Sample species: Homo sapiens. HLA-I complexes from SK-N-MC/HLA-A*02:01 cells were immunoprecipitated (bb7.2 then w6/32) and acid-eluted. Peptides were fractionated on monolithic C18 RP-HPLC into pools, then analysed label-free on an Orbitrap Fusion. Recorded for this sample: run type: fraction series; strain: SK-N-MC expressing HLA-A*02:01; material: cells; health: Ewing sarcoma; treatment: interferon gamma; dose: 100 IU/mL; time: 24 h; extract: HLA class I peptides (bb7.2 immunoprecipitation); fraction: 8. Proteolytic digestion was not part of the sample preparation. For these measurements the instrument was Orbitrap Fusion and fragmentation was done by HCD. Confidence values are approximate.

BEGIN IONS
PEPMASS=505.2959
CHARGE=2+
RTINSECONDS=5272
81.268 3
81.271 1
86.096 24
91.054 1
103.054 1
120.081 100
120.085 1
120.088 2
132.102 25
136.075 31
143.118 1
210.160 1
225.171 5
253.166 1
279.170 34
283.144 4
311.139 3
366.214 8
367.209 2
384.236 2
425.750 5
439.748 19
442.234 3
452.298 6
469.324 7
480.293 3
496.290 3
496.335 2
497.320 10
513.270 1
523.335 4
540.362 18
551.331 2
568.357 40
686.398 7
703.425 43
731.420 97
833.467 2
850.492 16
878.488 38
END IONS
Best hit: RLGGIAYFL (99%)
Modified residues: none; Theoretical neutral mass: 1008.5757 Da; Precursor mass error: +1.6 ppm; Backbone bonds with an ion: 5 of 8; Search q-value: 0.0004; From protein: ATP-dependent DNA/RNA helicase DHX36 (DHX36, Q9H2U1); Residues: 647-655; Taxon: Homo sapiens; Order not fixed by the main ion series: R1-G4
Assigned peaks:
- 86.096: Imm-L/I
- 120.081: Imm-F
- 132.102: y1
- 136.075: Imm-Y
- 253.166: b2-17
- 279.170: y2
- 283.144: int YF-28
- 311.139: int YF
- 366.214: b7^2+
- 367.209: b4-17
- 384.236: b4
- 439.748: b8^2+
- 442.234: y3
- 469.324: a5
- 480.293: b5-17
- 496.290: parent-18^2+
- 497.320: b5
- 513.270: y4
- 540.362: a6
- 551.331: b6-17
- 568.357: b6
- 703.425: a7
- 731.420: b7
- 850.492: a8
- 878.488: b8